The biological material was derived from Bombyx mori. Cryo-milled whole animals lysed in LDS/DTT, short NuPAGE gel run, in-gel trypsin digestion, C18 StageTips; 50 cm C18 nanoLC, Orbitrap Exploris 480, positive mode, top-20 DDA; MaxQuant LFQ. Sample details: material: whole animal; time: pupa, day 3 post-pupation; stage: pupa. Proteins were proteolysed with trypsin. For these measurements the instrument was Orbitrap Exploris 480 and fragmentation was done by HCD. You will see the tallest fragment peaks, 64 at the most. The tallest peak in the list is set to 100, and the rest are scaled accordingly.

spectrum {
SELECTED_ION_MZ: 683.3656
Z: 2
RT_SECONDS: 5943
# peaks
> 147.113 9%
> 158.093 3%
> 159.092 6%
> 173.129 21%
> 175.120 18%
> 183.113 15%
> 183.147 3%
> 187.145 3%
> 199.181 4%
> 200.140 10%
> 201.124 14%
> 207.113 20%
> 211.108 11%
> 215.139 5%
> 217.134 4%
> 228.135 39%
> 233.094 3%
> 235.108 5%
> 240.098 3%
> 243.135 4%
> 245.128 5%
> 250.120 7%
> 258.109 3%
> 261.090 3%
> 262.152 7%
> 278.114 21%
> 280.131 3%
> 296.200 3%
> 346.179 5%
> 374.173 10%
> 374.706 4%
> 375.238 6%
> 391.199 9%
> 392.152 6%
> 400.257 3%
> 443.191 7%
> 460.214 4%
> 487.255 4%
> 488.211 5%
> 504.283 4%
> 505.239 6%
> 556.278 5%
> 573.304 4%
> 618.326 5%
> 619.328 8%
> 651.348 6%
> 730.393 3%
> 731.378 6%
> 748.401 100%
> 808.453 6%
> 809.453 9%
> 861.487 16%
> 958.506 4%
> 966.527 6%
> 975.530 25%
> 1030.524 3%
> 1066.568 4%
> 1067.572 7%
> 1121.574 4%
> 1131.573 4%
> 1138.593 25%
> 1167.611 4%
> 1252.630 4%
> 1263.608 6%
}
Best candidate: LNYNLPFEISR
Probability: 0.99
Alternatives: none found
PTMs: none; Formula: C63H96N16O18; Precursor neutral mass: 1364.717 Da; Residues whose order the peaks leave open: none
Assignments: 158.093 is y1-NH3 | 173.129 is internal-IS-CO | 175.120 is y1 | 183.113 is internal-IS-H2O | 200.140 is a2 | 201.124 is internal-IS | 211.108 is b2-NH3 | 215.139 is internal-EI-CO | 228.135 is b2 | 243.135 is internal-EI | 245.128 is y2-NH3 | 250.120 is internal-NY-CO | 262.152 is y2 | 278.114 is internal-NY | 374.173 is b3-NH3 | 374.706 is y6(2+) | 375.238 is y3 | 391.199 is b3 | 487.255 is y4-NH3 | 488.211 is b4-NH3 | 504.283 is y4 | 505.239 is b4 | 618.326 is b5 | 651.348 is y5 | 730.393 is y6-H2O | 731.378 is y6-NH3 | 748.401 is y6 | 861.487 is y7 | 958.506 is y8-NH3 | 975.530 is y8 | 1121.574 is y9-NH3 | 1138.593 is y9 | 1252.630 is y10